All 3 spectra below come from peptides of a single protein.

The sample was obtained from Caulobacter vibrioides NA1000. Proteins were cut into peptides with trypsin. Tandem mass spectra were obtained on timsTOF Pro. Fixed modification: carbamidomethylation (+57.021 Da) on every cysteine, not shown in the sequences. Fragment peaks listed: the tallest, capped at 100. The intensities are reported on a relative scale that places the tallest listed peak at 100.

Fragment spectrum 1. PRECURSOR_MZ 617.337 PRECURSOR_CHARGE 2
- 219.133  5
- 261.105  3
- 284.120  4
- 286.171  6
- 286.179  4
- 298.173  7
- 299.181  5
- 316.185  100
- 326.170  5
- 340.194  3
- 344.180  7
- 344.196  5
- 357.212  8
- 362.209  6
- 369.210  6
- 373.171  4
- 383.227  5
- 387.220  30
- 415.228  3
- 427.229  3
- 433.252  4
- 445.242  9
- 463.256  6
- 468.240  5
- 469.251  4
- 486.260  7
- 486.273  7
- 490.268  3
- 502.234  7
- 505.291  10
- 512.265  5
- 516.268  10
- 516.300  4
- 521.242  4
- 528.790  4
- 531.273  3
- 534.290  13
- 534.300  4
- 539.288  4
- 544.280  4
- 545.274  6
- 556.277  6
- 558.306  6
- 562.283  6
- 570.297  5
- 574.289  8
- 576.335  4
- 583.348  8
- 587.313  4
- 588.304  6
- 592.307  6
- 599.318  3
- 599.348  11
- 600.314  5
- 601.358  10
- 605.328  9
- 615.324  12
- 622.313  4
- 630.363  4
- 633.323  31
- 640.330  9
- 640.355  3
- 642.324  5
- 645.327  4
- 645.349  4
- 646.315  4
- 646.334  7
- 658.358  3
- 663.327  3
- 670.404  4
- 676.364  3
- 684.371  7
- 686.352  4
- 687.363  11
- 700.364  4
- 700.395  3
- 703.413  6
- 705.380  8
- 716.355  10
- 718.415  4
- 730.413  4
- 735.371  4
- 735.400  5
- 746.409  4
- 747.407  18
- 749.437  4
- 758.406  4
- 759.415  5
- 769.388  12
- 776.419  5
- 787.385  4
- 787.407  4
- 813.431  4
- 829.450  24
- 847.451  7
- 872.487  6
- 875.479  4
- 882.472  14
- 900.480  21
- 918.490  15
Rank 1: AALETFLTAPTV
Match confidence: near certain, 99%
Matched peaks:
219.133: y2
298.173: y3-H2O
316.185: y3
326.170: internal LET-H2O
344.180: internal LET
344.196: internal TFL-H2O
362.209: internal TFL
369.210: y4-H2O
383.227: internal LTAP
387.220: y4
463.256: internal TFLT
468.240: b5-H2O
486.260: b5
583.348: y6-H2O
601.358: y6
605.328: a6
633.323: b6
718.415: a7
730.413: y7-H2O
746.409: b7
829.450: b8-H2O
847.451: b8
900.480: b9-H2O
918.490: b9

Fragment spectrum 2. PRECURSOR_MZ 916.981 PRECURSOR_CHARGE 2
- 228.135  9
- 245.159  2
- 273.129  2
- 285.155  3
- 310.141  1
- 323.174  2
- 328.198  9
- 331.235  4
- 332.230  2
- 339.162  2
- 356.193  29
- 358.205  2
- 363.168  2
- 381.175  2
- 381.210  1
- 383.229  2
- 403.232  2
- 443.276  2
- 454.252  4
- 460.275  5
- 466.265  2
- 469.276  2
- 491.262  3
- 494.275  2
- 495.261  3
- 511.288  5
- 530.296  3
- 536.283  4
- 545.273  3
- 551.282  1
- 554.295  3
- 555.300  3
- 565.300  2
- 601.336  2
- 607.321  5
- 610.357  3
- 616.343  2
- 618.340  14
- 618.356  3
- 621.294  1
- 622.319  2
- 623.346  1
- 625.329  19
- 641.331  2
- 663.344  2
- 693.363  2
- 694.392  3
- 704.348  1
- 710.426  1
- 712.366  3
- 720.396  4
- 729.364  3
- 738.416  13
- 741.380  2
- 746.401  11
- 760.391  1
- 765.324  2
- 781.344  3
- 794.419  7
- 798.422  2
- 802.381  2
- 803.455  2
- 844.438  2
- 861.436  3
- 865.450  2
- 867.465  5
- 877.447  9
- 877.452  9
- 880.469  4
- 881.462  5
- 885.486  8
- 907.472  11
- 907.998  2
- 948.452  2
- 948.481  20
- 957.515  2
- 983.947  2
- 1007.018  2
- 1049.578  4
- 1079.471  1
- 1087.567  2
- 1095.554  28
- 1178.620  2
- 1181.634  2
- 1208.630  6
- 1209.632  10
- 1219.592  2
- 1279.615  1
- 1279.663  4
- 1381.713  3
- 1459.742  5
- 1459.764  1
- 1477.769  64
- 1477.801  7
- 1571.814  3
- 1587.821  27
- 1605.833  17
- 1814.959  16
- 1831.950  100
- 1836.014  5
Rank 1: AGVQPTALFAMQSAEAIK
Match confidence: near certain, 99%
Matched peaks:
228.135: b3
285.155: internal GVQ
328.198: a4
331.235: y3
339.162: b4-NH3
356.193: b4
383.229: internal PTAL
403.232: internal ALFA
460.275: y4
530.296: internal PTALF
536.283: b6-H2O
554.295: b6
601.336: internal PTALFA
607.321: b7-H2O
618.340: y6
625.329: b7
720.396: b8-H2O
738.416: b8
746.401: y7
794.419: y15-H2O^2
844.438: y16-NH3^2
867.465: b9-H2O
877.447: y8
881.462: y17^2
885.486: b9
948.481: y9
1087.567: b11
1095.554: y10
1208.630: y11
1209.632: y11 iso1
1279.663: y12
1459.764: y14-H2O
1477.769: y14
1587.821: y15-H2O
1605.833: y15

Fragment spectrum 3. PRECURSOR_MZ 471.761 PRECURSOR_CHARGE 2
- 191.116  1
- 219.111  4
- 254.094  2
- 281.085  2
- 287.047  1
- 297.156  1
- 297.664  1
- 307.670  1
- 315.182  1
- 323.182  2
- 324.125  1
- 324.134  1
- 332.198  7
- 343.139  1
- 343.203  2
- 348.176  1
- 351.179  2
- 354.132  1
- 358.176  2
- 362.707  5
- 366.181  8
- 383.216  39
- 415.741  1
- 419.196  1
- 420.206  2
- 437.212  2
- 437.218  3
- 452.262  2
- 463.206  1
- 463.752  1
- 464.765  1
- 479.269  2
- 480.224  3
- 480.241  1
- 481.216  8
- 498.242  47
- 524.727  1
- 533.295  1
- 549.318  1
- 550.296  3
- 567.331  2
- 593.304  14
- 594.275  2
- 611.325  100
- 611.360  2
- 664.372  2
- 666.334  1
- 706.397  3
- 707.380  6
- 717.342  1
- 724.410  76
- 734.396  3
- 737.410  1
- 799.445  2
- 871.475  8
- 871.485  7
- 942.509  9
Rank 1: AFLLDHAR
Match confidence: near certain, 99%
Matched peaks:
191.116: a2
219.111: b2
297.156: y5-H2O^2
332.198: b3
362.707: y6^2
366.181: y3-NH3
383.216: y3
437.212: internal LDHA
480.224: y4-H2O
481.216: y4-NH3
498.242: y4
593.304: y5-H2O
611.325: y5
706.397: y6-H2O
707.380: y6-NH3
724.410: y6
871.475: y7
942.509: prec

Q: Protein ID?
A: N-succinylarginine dihydrolase 1 (astB1, Q9AAL4).

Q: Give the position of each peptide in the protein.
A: AGVQPTALFAMQSAEAIK (218-235), AFLLDHAR (373-380), AALETFLTAPTV (415-426).

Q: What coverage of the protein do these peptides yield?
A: 38 of 426 residues; coverage 9%.